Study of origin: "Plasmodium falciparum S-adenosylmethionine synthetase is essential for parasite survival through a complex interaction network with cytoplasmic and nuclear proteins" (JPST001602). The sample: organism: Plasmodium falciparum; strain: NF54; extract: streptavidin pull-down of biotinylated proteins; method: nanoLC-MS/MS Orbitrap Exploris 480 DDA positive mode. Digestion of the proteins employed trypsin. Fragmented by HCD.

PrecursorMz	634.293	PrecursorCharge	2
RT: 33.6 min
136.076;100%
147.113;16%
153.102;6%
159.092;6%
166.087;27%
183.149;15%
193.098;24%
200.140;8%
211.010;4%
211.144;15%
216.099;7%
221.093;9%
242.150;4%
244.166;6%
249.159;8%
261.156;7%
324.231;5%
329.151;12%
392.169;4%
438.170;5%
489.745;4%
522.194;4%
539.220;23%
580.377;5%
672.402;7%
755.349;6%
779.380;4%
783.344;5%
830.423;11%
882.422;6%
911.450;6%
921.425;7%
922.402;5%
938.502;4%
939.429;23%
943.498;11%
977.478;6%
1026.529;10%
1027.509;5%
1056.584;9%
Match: GENHTPFVGYF
How sure: very high, 99%
Not ruled out: none
Modified residues: none
Chemical formula: C60H78N14O17
Theoretical neutral mass: 1266.5669 Da
Intensity explained: 60%
Backbone bonds with an ion: 6 of 10
Specificity: one end was not made by the enzyme
Residues the ladder does not order: G1-H4, P6-F7
Annotation:
136.076;100% [imm Y]
147.113;16% [?]
153.102;6% [?]
159.092;6% [?]
166.087;27% [y1]
183.149;15% [?]
193.098;24% [internal-GY-CO]
200.140;8% [?]
211.010;4% [?]
211.144;15% [?]
216.099;7% [?]
221.093;9% [internal-GY]
242.150;4% [?]
244.166;6% [?]
249.159;8% [?]
261.156;7% [?]
324.231;5% [?]
329.151;12% [y2]
392.169;4% [b7^2]
438.170;5% [b4]
489.745;4% [?]
522.194;4% [b5-NH3]
539.220;23% [b5]
580.377;5% [?]
672.402;7% [?]
755.349;6% [a7]
779.380;4% [?]
783.344;5% [b7]
830.423;11% [y7]
882.422;6% [b8]
911.450;6% [?]
921.425;7% [b9-H2O]
922.402;5% [b9-NH3]
938.502;4% [?]
939.429;23% [b9]
943.498;11% [?]
977.478;6% [?]
1026.529;10% [?]
1027.509;5% [?]
1056.584;9% [?]